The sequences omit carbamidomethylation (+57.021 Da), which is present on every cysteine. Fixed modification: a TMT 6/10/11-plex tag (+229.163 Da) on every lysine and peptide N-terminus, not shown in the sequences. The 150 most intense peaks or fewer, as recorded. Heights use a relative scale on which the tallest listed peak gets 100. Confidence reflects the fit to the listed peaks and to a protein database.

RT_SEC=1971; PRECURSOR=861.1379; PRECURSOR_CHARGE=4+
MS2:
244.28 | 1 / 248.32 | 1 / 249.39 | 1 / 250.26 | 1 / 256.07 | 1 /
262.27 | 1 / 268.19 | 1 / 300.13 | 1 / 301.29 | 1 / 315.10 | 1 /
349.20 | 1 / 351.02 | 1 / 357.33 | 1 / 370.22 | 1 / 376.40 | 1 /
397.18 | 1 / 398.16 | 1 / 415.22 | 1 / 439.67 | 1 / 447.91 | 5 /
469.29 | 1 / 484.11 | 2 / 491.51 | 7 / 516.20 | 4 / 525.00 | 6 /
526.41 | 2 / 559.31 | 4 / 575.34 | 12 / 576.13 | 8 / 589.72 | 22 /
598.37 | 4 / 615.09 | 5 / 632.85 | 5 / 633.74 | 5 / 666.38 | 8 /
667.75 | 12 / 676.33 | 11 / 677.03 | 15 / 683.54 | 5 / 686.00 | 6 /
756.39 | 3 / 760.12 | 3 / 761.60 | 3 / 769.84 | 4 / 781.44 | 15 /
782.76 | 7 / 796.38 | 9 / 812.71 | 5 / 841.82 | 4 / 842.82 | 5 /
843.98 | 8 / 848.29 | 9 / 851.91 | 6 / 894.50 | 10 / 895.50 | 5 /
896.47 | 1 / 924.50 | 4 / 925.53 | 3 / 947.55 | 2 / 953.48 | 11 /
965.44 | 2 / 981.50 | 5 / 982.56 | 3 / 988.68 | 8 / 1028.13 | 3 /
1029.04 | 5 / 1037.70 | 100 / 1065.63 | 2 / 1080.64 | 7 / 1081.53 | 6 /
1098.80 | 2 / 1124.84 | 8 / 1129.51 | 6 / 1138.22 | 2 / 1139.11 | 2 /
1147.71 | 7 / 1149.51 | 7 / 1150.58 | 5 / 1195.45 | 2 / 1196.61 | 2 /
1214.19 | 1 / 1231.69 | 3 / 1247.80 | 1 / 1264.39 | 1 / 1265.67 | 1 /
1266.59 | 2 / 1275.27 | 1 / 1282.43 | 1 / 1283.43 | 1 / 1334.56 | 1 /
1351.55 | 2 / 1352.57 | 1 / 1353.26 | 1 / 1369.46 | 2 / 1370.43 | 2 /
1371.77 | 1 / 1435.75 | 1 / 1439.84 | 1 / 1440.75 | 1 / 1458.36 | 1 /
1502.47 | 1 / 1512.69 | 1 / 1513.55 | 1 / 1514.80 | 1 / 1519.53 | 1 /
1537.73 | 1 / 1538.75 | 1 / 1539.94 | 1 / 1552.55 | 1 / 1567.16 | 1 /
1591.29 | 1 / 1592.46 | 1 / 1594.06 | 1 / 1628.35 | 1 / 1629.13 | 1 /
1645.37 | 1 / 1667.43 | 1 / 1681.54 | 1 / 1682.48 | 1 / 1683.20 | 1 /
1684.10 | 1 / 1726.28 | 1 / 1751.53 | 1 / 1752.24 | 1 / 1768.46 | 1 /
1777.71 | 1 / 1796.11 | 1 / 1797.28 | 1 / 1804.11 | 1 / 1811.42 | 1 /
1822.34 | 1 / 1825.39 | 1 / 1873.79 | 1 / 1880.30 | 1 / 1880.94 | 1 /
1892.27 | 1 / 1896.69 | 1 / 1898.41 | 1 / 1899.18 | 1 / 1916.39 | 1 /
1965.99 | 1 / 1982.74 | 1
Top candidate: AS(+79.97)VVDPSTESSPAPQEGSEQPASPAS(+79.97)PLSSR
Confidence in the match: 0.95
Other possibilities: none
Modifications: phosphorylation on S2 and phosphorylation on S26; Calculated mass: 3440.5225 Da; Matched intensity: 25%; Bonds covered: 9 of 30; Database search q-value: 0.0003; Taxon: Homo sapiens; Precursor neutral mass: 3440.522 Da
Annotation: 781.44 (b(5)), 575.34 (y(11)^2+), 894.50 (y(8)), 796.38 (y(8)-H3PO4), 988.68 (y(19)^2+), 666.38 (b(4)), 1080.64 (y(21)^2+), 1149.51 (y(11)), 491.51 (y(9)^2+), 895.50 (y(8) iso1), 1150.58 (y(11) iso1), 447.91 (y(8)^2+), 683.54 (b(5)-H3PO4), 981.50 (y(9)), 559.31 (y(5)), 1028.13 (y(20)-H2O^2+), 982.56 (y(9) iso1), 965.44 (b(7))

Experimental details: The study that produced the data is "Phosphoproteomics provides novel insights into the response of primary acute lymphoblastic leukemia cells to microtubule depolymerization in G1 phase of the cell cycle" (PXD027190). Sample from Homo sapiens. Recorded for this sample: strain: ALL-5 primary acute lymphoblastic leukemia cells; material: cells (G1 phase, elutriated); health: acute lymphoblastic leukemia; medium: Iscove's Modified Dulbecco's Medium with supplements; extract: phosphopeptide enriched (TiO2 and Fe-NTA). The protease here was trypsin. The instrument in this experiment was Orbitrap Fusion Lumos. Fragment tolerance: 0.5 m/z.